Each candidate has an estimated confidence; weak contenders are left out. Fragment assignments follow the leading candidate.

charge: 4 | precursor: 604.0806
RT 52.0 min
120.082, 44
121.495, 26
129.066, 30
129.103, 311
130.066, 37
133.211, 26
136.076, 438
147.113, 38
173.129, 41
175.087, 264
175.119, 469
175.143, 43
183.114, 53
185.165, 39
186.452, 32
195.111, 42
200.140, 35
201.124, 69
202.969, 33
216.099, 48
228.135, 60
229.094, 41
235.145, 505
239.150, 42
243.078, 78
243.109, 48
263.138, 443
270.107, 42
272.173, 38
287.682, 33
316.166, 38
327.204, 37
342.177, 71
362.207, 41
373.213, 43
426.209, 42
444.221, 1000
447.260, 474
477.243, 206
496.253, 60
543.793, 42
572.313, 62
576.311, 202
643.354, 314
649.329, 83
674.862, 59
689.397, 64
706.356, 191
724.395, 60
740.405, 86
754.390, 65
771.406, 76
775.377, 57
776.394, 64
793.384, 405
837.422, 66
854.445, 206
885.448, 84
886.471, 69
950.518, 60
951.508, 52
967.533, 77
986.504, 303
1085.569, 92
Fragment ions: 175.119 [y1 +R]; 444.221 [y4 +PGD]; 572.313 [y5 +K]; 643.354 [y6 +A]; 771.406 [y7 +Q]; 885.448 [y8 +N]; 986.504 [y9 +T]; 1085.569 [y10 +V]; 740.405 [b6]; 854.445 [b7 +N]; 967.533 [b8 +L]; 426.209 [y4-H2O]; 754.390 [y7-NH3]; 239.150 [b2-H2O]; 496.253 [b4-NH3]; 837.422 [b7-NH3]; 950.518 [b8-NH3]; 173.129 [internal VT-CO]; 183.114 [internal VT-H2O]; 200.140 [internal AK]; 201.124 [internal VT]; 216.099 [internal TN]; 228.135 [internal LN]; 229.094 [internal NN]; 235.145 [internal VY-CO]; 243.109 [internal NQ]; 263.138 [internal VY]; 270.107 [internal PGD]; 327.204 [internal NLV]; 342.177 [internal LNN]; 362.207 [internal VYV]; 136.076 [Imm-Y]
Top candidate: KQQQLNNLVYVVTNQAKPGDR
Assignment confidence: firm
Competing matches: -
Elemental formula: C104H173N33O33; Calculated monoisotopic mass: 2412.2874 Da; Cleavages seen: 11 of 20; Protein's organism: Homo sapiens; Measured neutral mass: 2412.293 Da; Order not fixed by the main ion series: K1-N6, V9-V11, P18-D20

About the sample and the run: The sample was obtained from Homo sapiens. Proteins were proteolysed with trypsin. Acquired with HCD fragmentation.